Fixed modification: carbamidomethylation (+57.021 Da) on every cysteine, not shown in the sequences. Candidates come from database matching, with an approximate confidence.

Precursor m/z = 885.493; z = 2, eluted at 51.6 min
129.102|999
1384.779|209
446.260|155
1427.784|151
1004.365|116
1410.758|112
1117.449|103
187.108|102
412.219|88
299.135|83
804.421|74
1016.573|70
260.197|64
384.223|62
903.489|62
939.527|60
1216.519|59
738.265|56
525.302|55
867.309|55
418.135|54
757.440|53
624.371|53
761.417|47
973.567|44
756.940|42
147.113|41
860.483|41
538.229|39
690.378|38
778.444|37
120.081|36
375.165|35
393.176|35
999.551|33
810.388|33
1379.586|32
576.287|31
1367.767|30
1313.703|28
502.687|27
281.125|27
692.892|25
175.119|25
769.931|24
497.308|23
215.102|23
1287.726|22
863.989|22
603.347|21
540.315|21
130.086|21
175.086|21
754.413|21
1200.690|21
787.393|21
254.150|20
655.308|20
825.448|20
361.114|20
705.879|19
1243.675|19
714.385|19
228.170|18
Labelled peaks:
147.11  y1 +K
260.20  y2 +I
446.26  y4 +GE
804.42  y7 +N(+0.98)SR
903.49  y8 +V
1016.57  y9 +L
1427.78  y13
778.44  y14++ +K
215.10  b2 +DV
754.41  b7
129.10  y1-H2O
130.09  y1-NH3
787.39  y7-NH3
999.55  y9-NH3
1313.70  y12-NH3
1410.76  y13-NH3
705.88  y13-NH3++
769.93  y14-NH3++
187.11  a2
281.13  int PSN-H2O
299.14  int PSN
412.22  int PSNI
525.30  int PSNIL
624.37  int PSNILV
Proposed sequence: DVKPSNILVN(+0.98)SRGEIK
Assignment confidence: 65%
Also possible: DVKPSNILVNSR(+0.98)GEIK (30%)
Same sequence; the site is what is uncertain.

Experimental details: The sample was taken from Homo sapiens. The sample: clinical group: histologically normal; time: adult; material: spinal cord; extract: basic reversed-phase peptide fractionation; method: basic reversed-phase fractionation, LTQ Orbitrap Elite; fraction: 07. The proteins underwent trypsin digestion. Fragmentation = HCD.